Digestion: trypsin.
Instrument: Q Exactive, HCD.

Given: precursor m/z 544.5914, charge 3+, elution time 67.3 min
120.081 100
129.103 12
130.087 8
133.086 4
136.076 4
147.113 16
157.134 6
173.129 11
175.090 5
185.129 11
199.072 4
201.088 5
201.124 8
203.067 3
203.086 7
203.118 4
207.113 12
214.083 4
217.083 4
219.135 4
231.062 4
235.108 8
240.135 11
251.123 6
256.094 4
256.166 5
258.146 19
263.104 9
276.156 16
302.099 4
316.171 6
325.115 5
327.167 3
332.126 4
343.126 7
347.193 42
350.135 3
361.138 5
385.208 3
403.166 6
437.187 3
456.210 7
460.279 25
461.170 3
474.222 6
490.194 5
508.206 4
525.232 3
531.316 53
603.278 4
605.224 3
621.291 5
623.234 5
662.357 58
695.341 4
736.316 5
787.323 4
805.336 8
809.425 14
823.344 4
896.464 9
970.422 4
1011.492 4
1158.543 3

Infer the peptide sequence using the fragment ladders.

Since the precursor at m/z 544.5914 has charge 3+, its neutral mass is 1630.752 Da.

Starting from water plus a proton (19.018), the y series reads from the C-terminus:
y1 147.113: +128.095 = K
y2 276.156: +129.043 = E
y3 347.193: +71.037 = A
y4 460.279: +113.086 = L/I
y5 531.316: +71.037 = A
y6 662.357: +131.041 = M
y7 809.425: +147.068 = F
y8 896.464: +87.039 = S
y9 1011.492: +115.028 = D
End of the y ladder to MH+: 620.27 = a stretch of undetermined residues

b series read N-terminus first; origin at a proton (1.007):
b2 201.124: +200.117 = a gap that fits L/I + S, or T + V (order open)
b3 258.146: +57.022 = G
b5 474.222: +216.076 = a gap that fits D + T, or E + S (order open)
b6 621.291: +147.069 = F
b7 736.316: +115.025 = D
b8 823.344: +87.028 = S
b9 970.422: +147.078 = F

Reading, N- to C-terminus: [gap 200.117]G[gap 216.076]FDSFMALAEK (unresolved stretches are given as masses). Any L could be I.

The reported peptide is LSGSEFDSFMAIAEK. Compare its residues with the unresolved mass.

200.117 = LS (calculated 200.116)
216.076 = SE (calculated 216.075)
Total: 1630.755 Da calculated, 1630.752 Da from the precursor.

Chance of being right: 99%
Fragment matches: immonium F 120.081 | y6 662.357 | y5 531.316 | y3 347.193 | y4 460.279 | b3 258.146 | y2 276.156 | y1 147.113 | y7 809.425 | y1-H2O 129.103 | internal-SF-CO 207.113 | a2 173.129 | b3-H2O 240.135 | internal-AI 185.129 | y8 896.464 | internal-FD 263.104 | b8-H2O 805.336 | b2 201.124 | y1-NH3 130.087 | internal-SF 235.108 | b5-H2O 456.210 | internal-MA 203.086 | internal-AI-CO 157.134 | internal-MAI 316.171 | b5 474.222 | b7 736.316 | internal-AIA 256.166 | internal-AE 201.088 | internal-MA-CO 175.090 | b6 621.291 | internal-SGSE 361.138 | internal-SE 217.083 | b6-H2O 603.278 | internal-FDS-H2O 332.126 | y9 1011.492 | b9 970.422 | b8 823.344 | internal-SE-H2O 199.072 | internal-DS 203.067 | internal-SFMA 437.187 | internal-AIAE 385.208 | internal-FDS 350.135 | b4-H2O 327.167